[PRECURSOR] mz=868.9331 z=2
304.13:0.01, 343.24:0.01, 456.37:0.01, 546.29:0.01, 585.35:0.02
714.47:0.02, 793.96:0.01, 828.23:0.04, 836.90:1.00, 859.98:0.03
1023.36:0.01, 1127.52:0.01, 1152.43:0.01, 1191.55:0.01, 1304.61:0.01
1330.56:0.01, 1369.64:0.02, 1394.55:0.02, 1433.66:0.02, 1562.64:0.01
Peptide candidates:
1. [+229.1629]-LLEESNM[+15.9949]ELEER (prob. 0.90)
Modified residues: a TMT 6/10/11-plex tag on the N-terminus and oxidation on M7; Theoretical neutral mass: 1735.8501 Da; Matched intensity: 13%; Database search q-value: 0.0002; Neutral mass: 1735.852 Da; Residues the ladder does not order: S5-E8
Annotated peaks: 304.13 [y2] | 343.24 [b1] | 456.37 [b2] | 546.29 [y4] | 585.35 [b3] | 714.47 [b4] | 859.98 [precursor-H2O++] | 1191.55 [b8] | 1304.61 [b9] | 1433.66 [b10] | 1562.64 [b11]

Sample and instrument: The sample was prepared from Homo sapiens. Recorded for this sample: run type: fraction series; strain: Jurkat; material: cells; health: T-cell acute lymphoblastic leukemia cell line; time: 4 hours; tmt channels: vehicle (DMSO) x3, ALV1 1 µM, ALV2 1 µM; fraction: 4. Enzyme: trypsin. MS2 spectra: CID, acquired on Orbitrap Fusion Lumos. Low-resolution MS/MS; allow 0.5 m/z on fragment masses.